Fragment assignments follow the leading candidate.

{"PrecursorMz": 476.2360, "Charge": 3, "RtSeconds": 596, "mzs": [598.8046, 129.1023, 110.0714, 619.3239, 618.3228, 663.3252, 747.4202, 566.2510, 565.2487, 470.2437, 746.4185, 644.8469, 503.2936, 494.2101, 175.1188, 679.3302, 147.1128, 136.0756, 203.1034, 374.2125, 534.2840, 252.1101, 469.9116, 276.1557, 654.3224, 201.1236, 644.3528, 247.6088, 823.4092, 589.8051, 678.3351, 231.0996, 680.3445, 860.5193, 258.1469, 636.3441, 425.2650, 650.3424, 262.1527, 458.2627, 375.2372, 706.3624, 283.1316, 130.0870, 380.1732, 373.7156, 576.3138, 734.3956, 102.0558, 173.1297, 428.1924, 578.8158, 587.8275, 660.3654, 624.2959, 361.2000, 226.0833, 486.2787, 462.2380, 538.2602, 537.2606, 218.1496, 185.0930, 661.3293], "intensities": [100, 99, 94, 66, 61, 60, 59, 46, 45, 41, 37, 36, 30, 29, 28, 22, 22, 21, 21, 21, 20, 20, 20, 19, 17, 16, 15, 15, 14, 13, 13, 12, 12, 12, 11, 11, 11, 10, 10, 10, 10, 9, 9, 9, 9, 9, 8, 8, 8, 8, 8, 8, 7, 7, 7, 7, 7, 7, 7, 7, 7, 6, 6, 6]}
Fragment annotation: 175.1188: y1 +R; 425.2650: y3 +HI; 534.2840: y8(2+); 598.8046: y9(2+) +E; 663.3252: y10(2+) +E; 231.0996: b2 +TE; 636.3441: y5-17; 589.8051: y9-18(2+); 654.3224: y10-18(2+); 203.1034: a2; 102.0558: immonium E; 110.0714: immonium H
Ranking:
#1 TEEEREEVHIR (near certain)
Modifications: none; Monoisotopic mass: 1425.6848 Da; Cleavages seen: 5 of 10; Source protein: Probable ATP-binding protein YbiT (Celly_2667, F0R9Y9); Location: 410-420; Protein's organism: Cellulophaga lytica; Precursor neutral mass: 1425.686 Da; Order taken from the database: E4-V8, H9-I10
Apparently also in the isolation window: HNQNAIKDQLSR/3 at m/z 475.25, with 252.1101: b2; 262.1527: y2; 375.2372: y3; 494.2101: b4; 503.2936: y4; 565.2487: b5; 618.3228: y5; 678.3351: b6; 746.4185: y6

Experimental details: Species listed for the study: Cellulophaga lytica and Pseudosulfitobacter pseudonitzschiae. The proteins were cleaved with trypsin. Instrument: Orbitrap Exploris 480 (fragmentation by HCD).